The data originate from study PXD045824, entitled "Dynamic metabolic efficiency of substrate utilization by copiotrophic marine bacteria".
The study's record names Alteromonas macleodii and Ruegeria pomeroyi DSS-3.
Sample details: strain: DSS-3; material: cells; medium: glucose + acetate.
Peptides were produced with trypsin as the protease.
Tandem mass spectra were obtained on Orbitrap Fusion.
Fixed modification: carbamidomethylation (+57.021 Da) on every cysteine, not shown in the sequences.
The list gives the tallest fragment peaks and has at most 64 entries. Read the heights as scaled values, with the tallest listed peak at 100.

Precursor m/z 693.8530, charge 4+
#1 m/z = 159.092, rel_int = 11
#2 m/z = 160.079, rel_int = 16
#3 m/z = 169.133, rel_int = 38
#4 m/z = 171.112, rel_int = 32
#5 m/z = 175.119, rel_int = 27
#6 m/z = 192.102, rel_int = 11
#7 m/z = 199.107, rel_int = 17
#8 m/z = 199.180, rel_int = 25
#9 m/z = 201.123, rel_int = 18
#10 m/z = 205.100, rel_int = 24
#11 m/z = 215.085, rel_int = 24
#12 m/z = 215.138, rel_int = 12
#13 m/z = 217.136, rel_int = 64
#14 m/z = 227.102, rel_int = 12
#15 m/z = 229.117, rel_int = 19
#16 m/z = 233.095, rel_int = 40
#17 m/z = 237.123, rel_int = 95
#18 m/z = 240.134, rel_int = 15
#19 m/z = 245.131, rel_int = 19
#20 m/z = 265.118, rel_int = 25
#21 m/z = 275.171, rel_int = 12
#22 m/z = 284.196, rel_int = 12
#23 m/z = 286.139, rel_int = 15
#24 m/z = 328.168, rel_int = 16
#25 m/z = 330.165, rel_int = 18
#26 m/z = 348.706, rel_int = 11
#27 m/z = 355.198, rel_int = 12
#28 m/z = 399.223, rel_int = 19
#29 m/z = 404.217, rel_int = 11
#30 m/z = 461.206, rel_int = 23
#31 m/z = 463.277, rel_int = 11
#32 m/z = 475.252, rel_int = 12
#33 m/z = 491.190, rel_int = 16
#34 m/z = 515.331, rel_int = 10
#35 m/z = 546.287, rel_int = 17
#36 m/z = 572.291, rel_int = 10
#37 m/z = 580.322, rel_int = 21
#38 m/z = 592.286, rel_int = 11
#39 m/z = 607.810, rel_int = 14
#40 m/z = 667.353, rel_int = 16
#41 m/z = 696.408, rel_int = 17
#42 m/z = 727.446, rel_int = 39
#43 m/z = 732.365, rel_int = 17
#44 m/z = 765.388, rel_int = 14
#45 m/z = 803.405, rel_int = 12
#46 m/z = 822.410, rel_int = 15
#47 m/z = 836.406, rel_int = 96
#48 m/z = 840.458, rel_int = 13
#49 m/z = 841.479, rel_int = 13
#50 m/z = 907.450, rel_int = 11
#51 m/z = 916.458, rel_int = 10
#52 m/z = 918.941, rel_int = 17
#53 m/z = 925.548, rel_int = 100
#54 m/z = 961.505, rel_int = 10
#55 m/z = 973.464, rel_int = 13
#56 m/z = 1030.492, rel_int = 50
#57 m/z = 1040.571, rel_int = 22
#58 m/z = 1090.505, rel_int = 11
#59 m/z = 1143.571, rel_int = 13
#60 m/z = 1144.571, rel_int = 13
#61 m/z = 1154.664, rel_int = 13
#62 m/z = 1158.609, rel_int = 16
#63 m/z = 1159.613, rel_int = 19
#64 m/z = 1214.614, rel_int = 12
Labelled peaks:
mz,ion
175.12,y1 +R
592.29,y6
836.41,y8 +PF
973.46,y9 +H
1030.49,y10 +G
1143.57,y11 +I
572.29,y11++
1214.61,y12 +A
607.81,y12++
822.41,y17++
171.11,b2 +LG
284.20,b3 +I
399.22,b4 +D
286.14,int GID
355.20,int PEK
1144.57,y11 isotope
Top hit: LGIDPEKYNVN(+0.98)GGSIAIGHPFGMTGAR
Match confidence: 45%
Other possibilities: LGIDPEKYNVNGGSIAIGHPFGMTGAR at M+1, probability 25%; other, probability 30%
Deamidation and a 13C precursor both add about 1 Da.
Neutral mass: 2771.383 Da